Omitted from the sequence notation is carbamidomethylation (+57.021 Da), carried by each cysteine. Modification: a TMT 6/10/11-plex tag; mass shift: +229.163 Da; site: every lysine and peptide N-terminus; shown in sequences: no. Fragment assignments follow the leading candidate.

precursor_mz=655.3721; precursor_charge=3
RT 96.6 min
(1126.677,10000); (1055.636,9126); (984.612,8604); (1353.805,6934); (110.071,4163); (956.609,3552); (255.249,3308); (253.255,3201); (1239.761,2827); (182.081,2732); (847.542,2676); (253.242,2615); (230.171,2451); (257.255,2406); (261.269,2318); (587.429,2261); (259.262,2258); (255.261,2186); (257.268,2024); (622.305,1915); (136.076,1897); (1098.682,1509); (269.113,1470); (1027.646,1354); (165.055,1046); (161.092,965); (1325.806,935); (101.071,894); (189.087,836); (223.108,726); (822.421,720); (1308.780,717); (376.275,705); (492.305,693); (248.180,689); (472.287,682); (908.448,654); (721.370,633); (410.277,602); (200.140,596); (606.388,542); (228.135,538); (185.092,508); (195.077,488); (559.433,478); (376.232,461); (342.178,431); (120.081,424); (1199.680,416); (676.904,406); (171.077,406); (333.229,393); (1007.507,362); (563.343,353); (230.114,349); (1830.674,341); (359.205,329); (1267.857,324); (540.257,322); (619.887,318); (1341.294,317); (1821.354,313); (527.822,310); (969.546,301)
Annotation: y1 (182.081) | y2 (269.113) | b1 (587.429) | b3 (847.542) | b4 (984.612) | b5 (1055.636) | b6 (1126.677) | b7 (1239.761) | b8 (1353.805) | a1 (559.433) | a4 (956.609) | a5 (1027.646) | a6 (1098.682) | a8 (1325.806) | internal TS-CO (161.092) | internal TS-H2O (171.077) | internal TS (189.087) | internal LN-CO (200.140) | internal LN (228.135) | internal QT (230.114) | internal PYHAA (540.257) | Imm-Q (101.071) | Imm-H (110.071) | Imm-Y (136.076) | cleaved tag (230.171)
Peptide call: KPYHAALNIQTSY
Confidence in the match: very strong
Elemental formula: C85[13C]8H144N20[15N]2O24; Monoisotopic mass: 1963.0933 Da; Explained intensity: 64%; Backbone bonds with an ion: 9 of 12; Measured neutral mass: 1963.094 Da; Termini: one end was not made by the enzyme

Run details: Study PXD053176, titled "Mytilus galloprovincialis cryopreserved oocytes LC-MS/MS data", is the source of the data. The sample was taken from Mytilus galloprovincialis. Experimental condition: material: oocytes; multiplexed conditions: seawater control, DMSO 1.5 M, ethylene glycol 1.5 M, each cryoprotectant with flash freezing or monitored slow freezing; fraction: 6. The peptides come from proteins digested with trypsin. Acquired on LTQ Orbitrap Elite.